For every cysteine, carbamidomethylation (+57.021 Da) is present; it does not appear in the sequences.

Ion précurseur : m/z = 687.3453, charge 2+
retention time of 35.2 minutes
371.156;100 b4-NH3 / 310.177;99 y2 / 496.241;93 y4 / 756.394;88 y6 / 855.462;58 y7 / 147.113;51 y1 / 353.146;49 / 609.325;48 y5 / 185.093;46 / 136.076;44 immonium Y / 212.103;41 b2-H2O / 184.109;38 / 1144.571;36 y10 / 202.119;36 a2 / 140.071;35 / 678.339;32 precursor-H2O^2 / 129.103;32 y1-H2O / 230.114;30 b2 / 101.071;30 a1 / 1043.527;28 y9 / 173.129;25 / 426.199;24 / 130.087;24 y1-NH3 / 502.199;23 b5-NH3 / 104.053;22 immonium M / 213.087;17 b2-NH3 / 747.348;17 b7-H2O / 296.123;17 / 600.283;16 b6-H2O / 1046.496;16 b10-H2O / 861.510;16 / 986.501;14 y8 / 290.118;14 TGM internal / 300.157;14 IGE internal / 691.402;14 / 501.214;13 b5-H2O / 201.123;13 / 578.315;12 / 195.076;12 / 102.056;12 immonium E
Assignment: QTTGMVFIGEYK (99%)
Mods: none
Calculated monoisotopic mass: 1372.6697 Da
Matched intensity: 78%
Cleavages seen: 9 of 11
Protein match: Vitellogenin A (VgA, A0A1L5LBJ0)
Residues: 582-593
Measured neutral mass: 1372.676 Da

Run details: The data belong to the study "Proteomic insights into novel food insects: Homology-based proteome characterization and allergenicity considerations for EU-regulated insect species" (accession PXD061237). Sample details: material: dried whole insect powder. Cleaved with trypsin. Measurements were performed with Q Exactive HF as the instrument.